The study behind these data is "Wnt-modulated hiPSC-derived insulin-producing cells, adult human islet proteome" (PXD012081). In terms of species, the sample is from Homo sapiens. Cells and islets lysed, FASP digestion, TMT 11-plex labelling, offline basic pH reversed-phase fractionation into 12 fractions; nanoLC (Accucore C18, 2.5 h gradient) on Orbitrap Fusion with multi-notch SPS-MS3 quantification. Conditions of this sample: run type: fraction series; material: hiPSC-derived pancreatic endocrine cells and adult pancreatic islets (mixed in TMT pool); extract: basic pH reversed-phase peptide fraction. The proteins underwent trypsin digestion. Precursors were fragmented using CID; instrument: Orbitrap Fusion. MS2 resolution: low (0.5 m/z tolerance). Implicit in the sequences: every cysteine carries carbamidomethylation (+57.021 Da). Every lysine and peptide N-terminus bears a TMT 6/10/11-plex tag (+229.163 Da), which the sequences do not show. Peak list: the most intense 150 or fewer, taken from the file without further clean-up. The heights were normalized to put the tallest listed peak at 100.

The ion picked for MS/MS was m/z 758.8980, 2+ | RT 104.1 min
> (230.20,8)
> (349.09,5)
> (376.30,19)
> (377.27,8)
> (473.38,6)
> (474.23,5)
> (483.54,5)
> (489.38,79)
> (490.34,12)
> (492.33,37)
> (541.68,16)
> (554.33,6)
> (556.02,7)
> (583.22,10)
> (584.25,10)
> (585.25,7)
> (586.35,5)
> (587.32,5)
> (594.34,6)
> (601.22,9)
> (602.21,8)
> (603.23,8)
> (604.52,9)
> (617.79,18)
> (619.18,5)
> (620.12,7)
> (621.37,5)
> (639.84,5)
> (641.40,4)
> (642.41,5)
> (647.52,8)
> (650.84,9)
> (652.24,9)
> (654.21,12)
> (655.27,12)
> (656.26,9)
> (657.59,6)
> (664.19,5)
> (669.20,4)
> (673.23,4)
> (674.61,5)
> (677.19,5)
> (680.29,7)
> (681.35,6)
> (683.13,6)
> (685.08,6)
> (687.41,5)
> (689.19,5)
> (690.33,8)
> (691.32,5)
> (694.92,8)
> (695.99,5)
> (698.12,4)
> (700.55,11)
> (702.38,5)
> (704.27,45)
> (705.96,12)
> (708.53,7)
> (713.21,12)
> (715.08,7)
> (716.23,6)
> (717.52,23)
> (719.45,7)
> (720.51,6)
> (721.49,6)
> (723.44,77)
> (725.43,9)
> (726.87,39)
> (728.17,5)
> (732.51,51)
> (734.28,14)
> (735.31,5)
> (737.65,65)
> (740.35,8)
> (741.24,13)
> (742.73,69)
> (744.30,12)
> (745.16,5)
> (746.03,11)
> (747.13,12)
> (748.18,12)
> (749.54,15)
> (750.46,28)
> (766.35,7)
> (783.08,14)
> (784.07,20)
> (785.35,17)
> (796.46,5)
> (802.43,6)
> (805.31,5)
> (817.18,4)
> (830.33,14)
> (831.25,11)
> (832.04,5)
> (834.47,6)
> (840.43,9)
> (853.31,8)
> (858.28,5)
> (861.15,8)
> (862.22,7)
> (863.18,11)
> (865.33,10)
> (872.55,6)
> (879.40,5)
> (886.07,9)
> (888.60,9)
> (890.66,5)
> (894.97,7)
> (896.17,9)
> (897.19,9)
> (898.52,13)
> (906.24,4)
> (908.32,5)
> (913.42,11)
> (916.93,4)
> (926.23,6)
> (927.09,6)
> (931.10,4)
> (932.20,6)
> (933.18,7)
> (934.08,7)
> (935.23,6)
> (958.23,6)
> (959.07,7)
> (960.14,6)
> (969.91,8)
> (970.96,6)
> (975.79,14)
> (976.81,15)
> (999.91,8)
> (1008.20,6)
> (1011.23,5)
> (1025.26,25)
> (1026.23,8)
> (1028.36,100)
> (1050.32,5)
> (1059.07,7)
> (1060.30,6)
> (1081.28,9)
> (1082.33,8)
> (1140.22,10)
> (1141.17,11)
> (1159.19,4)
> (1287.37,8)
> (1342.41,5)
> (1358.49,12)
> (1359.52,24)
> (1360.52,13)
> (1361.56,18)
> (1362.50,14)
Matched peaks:
1028.36: b6
489.38: y2
492.33: b2
376.30: y1
490.34: y2 iso1
913.42: b5
652.24: b3
604.52: y3
377.27: b1
766.35: b4
Candidate: FDCNFDLK
Chance of being right: 0.99
PTMs: only the fixed ones; Precursor error: +1.1 ppm; Share of listed intensity explained: 16%; Bonds covered: 7 of 7; Source protein: E3 ubiquitin-protein ligase RNF167 (RNF167, Q9H6Y7); Position in protein: 90-97; Organism: Homo sapiens; Measured neutral mass: 1515.781 Da